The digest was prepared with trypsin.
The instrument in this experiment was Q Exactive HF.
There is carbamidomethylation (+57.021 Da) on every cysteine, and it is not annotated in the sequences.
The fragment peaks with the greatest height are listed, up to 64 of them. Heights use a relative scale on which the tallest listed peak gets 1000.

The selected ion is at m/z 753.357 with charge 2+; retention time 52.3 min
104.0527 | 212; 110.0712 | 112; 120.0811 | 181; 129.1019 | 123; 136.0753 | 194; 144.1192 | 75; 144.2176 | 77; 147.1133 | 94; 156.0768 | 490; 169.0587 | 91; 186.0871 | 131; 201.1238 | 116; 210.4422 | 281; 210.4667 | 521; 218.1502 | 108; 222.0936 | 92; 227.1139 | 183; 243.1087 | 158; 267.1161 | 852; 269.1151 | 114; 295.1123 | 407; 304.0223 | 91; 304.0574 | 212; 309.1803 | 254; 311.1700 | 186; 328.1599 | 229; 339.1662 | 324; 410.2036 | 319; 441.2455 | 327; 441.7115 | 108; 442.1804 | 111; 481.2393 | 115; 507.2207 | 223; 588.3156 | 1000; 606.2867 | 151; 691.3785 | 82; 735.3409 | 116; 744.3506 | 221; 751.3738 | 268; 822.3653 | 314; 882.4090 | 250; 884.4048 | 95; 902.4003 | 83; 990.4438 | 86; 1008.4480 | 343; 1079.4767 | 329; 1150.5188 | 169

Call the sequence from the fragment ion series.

The neutral mass of the precursor (m/z 753.357, 2+) is 1504.699 Da.

y series, reading in from the C-terminus, initial value water plus a proton (19.018):
y1 147.1133: +128.0955 = K
y2 218.1502: +71.0369 = A
y4 507.2207: +289.0705 = a gap consistent with C(+57.02) + E
y5 606.2867: +99.0660 = V
y6 735.3409: +129.0542 = E
y7 822.3653: +87.0244 = S
y8 1008.4480: +186.0827 = W
y9 1079.4767: +71.0287 = A
y10 1150.5188: +71.0421 = A
From the last y ion to the whole peptide (MH+): 355.19 = an unread stretch

Series: b; read from: N-terminus; start: a proton (1.007):
b2 186.0871: +185.0798 = a gap consistent with A + N, or G + Q
b3 243.1087: +57.0216 = G

Between the cleavages of b 243.1087 and y 1150.5188, by the precursor mass: 113.09 = L/I

Putting the steps together: [185.0798]GLAAWSEV[289.0705]AK. This is not a full sequence. Mass does not tell L from I, so L stands for either.

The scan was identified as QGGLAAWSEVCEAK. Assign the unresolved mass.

QG accounts for the 185.0798 gap (calc. 185.080).
C(cam)E accounts for the 289.0705 gap (calc. 289.073).
Calculated mass 1504.698 Da; observed 1504.699 Da.

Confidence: secure, 99%
Ions assigned:
y1 +K 147.1133
y2 +A 218.1502
y4 +CE 507.2207
y5 +V 606.2867
y6 +E 735.3409
y7 +S 822.3653
y8 +W 1008.4480
y9 +A 1079.4767
y10 +A 1150.5188
b2 +QG 186.0871
b3 +G 243.1087
y1-H2O 129.1019
y2-NH3 201.1238
y8-H2O 990.4438
b2-NH3 169.0587
b4-NH3 339.1662
b5-NH3 410.2036
b6-NH3 481.2393
b9-H2O 882.4090
parent-H2O^2 744.3506